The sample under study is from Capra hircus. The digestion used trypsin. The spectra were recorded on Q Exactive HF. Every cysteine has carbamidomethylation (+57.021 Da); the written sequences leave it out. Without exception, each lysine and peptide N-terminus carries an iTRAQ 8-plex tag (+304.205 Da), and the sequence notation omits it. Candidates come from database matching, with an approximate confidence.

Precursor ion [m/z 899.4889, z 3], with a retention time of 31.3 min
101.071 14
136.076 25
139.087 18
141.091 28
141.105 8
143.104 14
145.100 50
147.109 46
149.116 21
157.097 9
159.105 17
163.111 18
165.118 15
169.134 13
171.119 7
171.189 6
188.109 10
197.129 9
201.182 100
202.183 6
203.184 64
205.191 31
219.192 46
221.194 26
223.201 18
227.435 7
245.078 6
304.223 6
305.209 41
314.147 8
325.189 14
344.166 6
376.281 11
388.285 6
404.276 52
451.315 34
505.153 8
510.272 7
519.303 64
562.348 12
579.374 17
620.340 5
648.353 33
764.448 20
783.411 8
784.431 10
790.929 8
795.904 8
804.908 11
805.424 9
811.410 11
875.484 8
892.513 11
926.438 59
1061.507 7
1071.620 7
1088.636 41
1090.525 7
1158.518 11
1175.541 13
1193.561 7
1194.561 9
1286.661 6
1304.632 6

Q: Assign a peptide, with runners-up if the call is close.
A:
- VDEYDYSKPVQGQQK	confident, 99%

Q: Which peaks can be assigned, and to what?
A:
mz,ion
101.07,imm. Q
136.08,imm. Y
305.21,whole tag
314.15,int QGQ
376.28,a1
404.28,b1
451.32,y1
519.30,b2
562.35,y2-NH3
579.37,y2
648.35,b3
764.45,y4
783.41,a4
795.90,b8-H2O++
804.91,b8++
811.41,b4
875.48,y5-NH3
892.51,y5
926.44,b5
1071.62,y7-NH3
1088.64,y7
1158.52,b7-H2O

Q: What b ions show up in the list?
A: b1, b2, b3, b4, b5 and b8.

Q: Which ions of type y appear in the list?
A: y1, y2, y4, y5 and y7.

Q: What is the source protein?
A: Succinate dehydrogenase [ubiquinone] flavoprotein subunit, mitochondrial (SDHA, A0A452F2G7), residues 602 to 616; the same sequence is also encoded elsewhere (other genes: 3).